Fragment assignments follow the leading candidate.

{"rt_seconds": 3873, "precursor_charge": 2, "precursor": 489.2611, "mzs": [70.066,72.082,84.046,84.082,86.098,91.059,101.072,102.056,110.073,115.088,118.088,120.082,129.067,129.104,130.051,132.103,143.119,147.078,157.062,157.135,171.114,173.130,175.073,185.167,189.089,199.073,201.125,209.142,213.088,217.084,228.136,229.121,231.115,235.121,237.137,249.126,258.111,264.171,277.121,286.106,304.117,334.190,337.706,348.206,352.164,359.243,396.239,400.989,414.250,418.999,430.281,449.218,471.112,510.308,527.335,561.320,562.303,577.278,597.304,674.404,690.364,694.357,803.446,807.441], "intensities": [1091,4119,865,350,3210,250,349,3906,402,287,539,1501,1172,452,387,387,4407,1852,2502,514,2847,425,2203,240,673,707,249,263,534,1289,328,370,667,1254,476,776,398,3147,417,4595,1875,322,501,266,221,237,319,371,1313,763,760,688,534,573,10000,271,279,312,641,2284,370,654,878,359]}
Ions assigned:
132.103 y1
359.243 y3
430.281 y4
527.335 y5
264.171 y5(2+)
674.404 y6
337.706 y6(2+)
803.446 y7
175.073 b2
304.117 b3
510.308 y5-NH3
157.062 b2-H2O
286.106 b3-H2O
147.078 a2
189.089 int(SE-CO)
199.073 int(SE-H2O)
217.084 int(SE)
249.126 int(EF-CO)
277.121 int(EF)
396.239 int(PAAR)
70.066 imm. P
84.046 imm. E-H2O
86.098 imm. L/I
102.056 imm. E
120.082 imm. F
Proposed peptide: SSEFPAARL (0.99)
Formula: C43H68N12O14
Monoisotopic mass: 976.4978 Da
Precursor error: +10.1 ppm
Explained intensity: 62%
Bonds covered: 6 of 8
Source protein: BCL-6 corepressor (BCOR, Q6W2J9)
Neutral mass: 976.508 Da
Residues whose order the peaks leave open: A7-R8

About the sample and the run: The sample under study is from Homo sapiens. Conditions of this sample: strain: HAP1; material: cultured cells; extract: HLA class I immunopeptides (W6/32 immunoprecipitation). No protease was added before measurement. Setup: Q Exactive HF, HCD.